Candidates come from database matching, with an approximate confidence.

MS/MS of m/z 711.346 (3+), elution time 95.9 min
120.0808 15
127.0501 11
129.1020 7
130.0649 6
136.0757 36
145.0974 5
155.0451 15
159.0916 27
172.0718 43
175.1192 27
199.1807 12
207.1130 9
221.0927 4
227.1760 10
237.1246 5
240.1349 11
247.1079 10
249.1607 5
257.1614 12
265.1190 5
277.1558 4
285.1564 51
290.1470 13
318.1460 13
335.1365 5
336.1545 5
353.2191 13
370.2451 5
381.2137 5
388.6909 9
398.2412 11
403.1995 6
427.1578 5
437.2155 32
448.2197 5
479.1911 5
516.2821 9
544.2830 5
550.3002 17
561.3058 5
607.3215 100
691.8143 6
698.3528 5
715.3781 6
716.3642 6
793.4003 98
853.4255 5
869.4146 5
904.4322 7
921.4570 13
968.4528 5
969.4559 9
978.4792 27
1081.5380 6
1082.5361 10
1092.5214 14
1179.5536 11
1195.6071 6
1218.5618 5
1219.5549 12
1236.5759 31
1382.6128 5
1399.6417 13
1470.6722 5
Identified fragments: imm F at 120.08, imm Y at 136.08, b2-NH3+ at 155.05, imm W at 159.09, b2+ at 172.07, y1+ at 175.12, internal-LL-CO at 199.18, internal-YG at 221.09, internal-LL at 227.18, internal-YT-CO at 237.12, internal-YT-H2O at 247.11, internal-LY-CO at 249.16, a3+ at 257.16, internal-YT at 265.12, internal-LY at 277.16, b3+ at 285.16, y2+ at 290.15, internal-YTA-H2O at 318.15, internal-YTA at 336.15, a4+ at 370.25, b4-NH3+ at 381.21, y6-NH3++ at 388.69, b4+ at 398.24, y3+ at 437.22, b5-NH3+ at 544.28, y4+ at 550.30, b5+ at 561.31, y5+ at 607.32, y12-NH3++ at 691.81, b7-H2O+ at 715.38, b7-NH3+ at 716.36, y6+ at 793.40, y7-NH3+ at 904.43, y7+ at 921.46, y8+ at 978.48, y9+ at 1092.52, y10+ at 1179.55, y11-H2O+ at 1218.56, y11-NH3+ at 1219.55, y11+ at 1236.58, y12-NH3+ at 1382.61, y12+ at 1399.64, y13+ at 1470.67
Call: GNLLYTAYGSNGQWGLFDR, probability 99%
Molecular formula: C97H138N26O29
Cleavages seen: 17 of 18
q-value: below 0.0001
Organism: Pisum sativum
Order taken from the database: G1-N2

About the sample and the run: The biological material was derived from Lathyrus oleraceus. Pea chloroplasts were lysed, and membranes were separated on discontinuous then continuous sucrose gradients. Fractions were TCA-precipitated, gel-loaded and digested in-gel with trypsin. Peptides were run by nano-LC-MS/MS on a CSH C18 column with an Orbitrap Eclipse and searched with Mascot. Experimental condition: material: chloroplast membrane fraction; extract: sucrose gradient membrane fraction, in-gel tryptic digest. The digestion used trypsin. MS instrument: Orbitrap Eclipse.